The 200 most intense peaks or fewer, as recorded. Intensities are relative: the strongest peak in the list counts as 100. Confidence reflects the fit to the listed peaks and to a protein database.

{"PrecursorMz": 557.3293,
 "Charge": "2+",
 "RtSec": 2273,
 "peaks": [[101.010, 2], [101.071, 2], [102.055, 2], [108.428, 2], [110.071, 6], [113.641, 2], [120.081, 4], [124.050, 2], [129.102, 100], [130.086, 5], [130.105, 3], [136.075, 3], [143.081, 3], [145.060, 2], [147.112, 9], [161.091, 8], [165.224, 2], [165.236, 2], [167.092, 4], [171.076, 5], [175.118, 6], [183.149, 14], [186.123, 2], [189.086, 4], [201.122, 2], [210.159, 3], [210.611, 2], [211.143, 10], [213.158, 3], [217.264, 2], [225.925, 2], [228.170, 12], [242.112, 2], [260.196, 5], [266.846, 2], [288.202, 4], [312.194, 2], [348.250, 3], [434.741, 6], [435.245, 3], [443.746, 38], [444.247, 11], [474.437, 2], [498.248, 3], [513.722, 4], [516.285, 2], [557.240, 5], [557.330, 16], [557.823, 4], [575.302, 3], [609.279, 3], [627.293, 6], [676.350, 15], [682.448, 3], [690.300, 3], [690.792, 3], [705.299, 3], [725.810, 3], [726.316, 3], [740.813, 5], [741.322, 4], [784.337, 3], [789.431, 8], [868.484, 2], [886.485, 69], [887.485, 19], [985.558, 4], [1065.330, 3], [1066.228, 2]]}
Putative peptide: KVPLTGEELK
Reliability: firm, 99%
Formula: C50H88N12O16
Theoretical neutral mass: 1112.6441 Da
Mass error: -0.1 ppm
Matched intensity: 69%
Backbone bonds with an ion: 7 of 9
Residues whose order the peaks leave open: G6-E8
Annotated peaks: {"147.112": "y1", "260.196": "y2", "575.302": "y5", "676.350": "y6", "789.431": "y7", "886.485": "y8", "443.746": "y8²⁺", "985.558": "y9", "228.170": "b2", "129.102": "y1-H2O", "130.086": "y1-NH3", "434.741": "y8-H2O²⁺", "210.159": "b2-H2O", "211.143": "b2-NH3", "557.330": "p²⁺", "312.194": "int PLT", "627.293": "int PLTGEE", "102.055": "imm(E)", "130.105": "y1-H2O isotope", "435.245": "y8-H2O²⁺ isotope", "444.247": "y8²⁺ isotope", "887.485": "y8 isotope"}

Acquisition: The sample was obtained from Marchantia polymorpha. Sample details: run type: fraction series; material: thallus with rhizoids; pooled conditions: Tak-1, Tak-2, Mpfer-1, Mpmri-1; extract: strong cation exchange fractionation; fraction: SCX fraction 8. Protease for the digest: trypsin. The fragmentation method was HCD, and the measurements were made on Q Exactive Plus.